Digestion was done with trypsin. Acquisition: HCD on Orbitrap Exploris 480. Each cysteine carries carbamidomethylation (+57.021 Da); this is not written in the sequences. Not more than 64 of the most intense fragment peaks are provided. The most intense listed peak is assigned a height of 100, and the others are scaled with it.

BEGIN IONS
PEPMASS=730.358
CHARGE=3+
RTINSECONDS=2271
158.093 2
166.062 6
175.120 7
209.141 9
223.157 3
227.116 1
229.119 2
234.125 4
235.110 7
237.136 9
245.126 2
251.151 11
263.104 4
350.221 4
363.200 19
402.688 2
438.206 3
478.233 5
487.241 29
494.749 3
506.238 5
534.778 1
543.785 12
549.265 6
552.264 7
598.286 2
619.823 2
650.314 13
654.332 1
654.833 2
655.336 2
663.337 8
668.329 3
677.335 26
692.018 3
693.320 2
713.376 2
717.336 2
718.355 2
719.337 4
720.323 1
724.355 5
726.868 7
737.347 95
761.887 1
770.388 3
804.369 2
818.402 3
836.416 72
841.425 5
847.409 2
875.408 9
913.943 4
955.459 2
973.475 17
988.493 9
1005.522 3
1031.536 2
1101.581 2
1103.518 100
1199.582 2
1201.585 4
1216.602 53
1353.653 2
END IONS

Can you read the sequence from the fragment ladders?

The precursor ion (m/z 730.358, charge 3+) has a neutral mass of 2188.052 Da.

y fragments, read from the C-terminus, starting with one water and one proton (19.018):
y1 175.120: +156.102 = R
y3 363.200: +188.080 = a gap consistent with G + M, or S + T
y4 478.233: +115.033 = D
y5 549.265: +71.032 = A
y6 650.314: +101.049 = T
y7 737.347: +87.033 = S
y8 836.416: +99.069 = V
y9 973.475: +137.059 = H
y11 1201.585: +228.110 = a gap consistent with D + L/I, or E + V, or M + P
From: last y ion; to: whole peptide (MH+); difference: 987.47 = an unassigned stretch

Starting from a proton (1.007), the b series reads from the N-terminus:
b2 263.104: +262.097 = a gap consistent with D + F, or M + M
b4 506.238: +243.134 = a gap consistent with D + K, or R + S
b6 717.336: +211.098 = a gap consistent with N + P
b7 804.369: +87.033 = S
b8 875.408: +71.039 = A
b9 988.493: +113.085 = L/I
b10 1103.518: +115.025 = D
b11 1216.602: +113.084 = L/I
b12 1353.653: +137.051 = H

Result: [262.097 Da][243.134 Da][211.098 Da]SALDLHVSTAD[188.080 Da]R, incomplete where a mass is shown. L is written for L/I.

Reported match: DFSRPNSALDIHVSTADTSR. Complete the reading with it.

262.097: DF, 262.095 by calculation
243.134: SR, 243.133 by calculation
211.098: PN, 211.096 by calculation
188.080: TS, 188.080 by calculation
The whole peptide comes to 2188.051 Da, against 2188.052 measured.

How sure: confident
Labelled peaks:
175.120	y1
363.200	y3
478.233	y4
549.265	y5
650.314	y6
737.347	y7
836.416	y8
973.475	y9
487.241	y9++
543.785	y10++
1201.585	y11
692.018	y19+++
263.104	b2
506.238	b4
717.336	b6
804.369	b7
402.688	b7++
875.408	b8
438.206	b8++
988.493	b9
494.749	b9++
1103.518	b10
552.264	b10++
1216.602	b11
1353.653	b12
677.335	b12++
726.868	b13++
770.388	b14++
913.943	b17++
158.093	y1-NH3
245.126	y2-NH3
719.337	y7-H2O
720.323	y7-NH3
818.402	y8-H2O
955.459	y9-H2O
534.778	y10-H2O++
1199.582	b11-NH3
668.329	b12-H2O++
718.355	b13-NH3++
235.110	a2
847.409	a8
724.355	prec-H2O+++
209.141	int HV-CO
223.157	int IH-CO
229.119	int LD
237.136	int HV
251.151	int IH
350.221	int IHV
598.286	int PNSALD